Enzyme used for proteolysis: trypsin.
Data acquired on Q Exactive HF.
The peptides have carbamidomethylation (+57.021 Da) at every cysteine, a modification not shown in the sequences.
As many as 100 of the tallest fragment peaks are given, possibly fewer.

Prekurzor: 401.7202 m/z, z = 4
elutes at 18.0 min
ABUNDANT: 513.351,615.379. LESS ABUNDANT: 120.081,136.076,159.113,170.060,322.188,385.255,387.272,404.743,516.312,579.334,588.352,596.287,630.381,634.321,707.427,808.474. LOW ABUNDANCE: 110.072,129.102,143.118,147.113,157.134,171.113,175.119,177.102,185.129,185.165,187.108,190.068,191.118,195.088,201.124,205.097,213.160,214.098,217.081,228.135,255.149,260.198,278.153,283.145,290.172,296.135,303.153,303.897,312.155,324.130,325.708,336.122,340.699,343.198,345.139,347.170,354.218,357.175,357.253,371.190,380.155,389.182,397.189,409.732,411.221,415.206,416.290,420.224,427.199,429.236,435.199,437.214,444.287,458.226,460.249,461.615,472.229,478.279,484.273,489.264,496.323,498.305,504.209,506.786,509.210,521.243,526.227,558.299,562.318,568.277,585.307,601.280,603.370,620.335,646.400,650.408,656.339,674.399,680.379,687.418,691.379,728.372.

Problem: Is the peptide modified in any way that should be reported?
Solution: None to report.

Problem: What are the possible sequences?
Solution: VLTDYGFTGHPLRK (confidence 0.99)

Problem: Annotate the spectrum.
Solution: 513.351 = y4 | 707.427 = y6 | 120.081 = Imm-F | 808.474 = y7 | 404.743 = y7++ | 136.076 = Imm-Y | 185.165 = a2 | 650.408 = y5 | 213.160 = b2 | 429.236 = b4 | 129.102 = y1-H2O | 506.786 = y9++ | 147.113 = y1 | 496.323 = y4-NH3 | 296.135 = int. TGH | 325.708 = y5++ | 110.072 = Imm-H | 478.279 = y8++ | 411.221 = b4-H2O | 354.218 = y6++

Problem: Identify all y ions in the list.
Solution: y1, y4, y5, y6, y7, y8 and y9.

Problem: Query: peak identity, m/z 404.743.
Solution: That's y7++ at m/z 404.743, in other words the last 7 residues (TGHPLRK), charge 2+.

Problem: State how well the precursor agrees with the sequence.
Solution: We calculate m/z 401.7202, so the error is -0.1 ppm.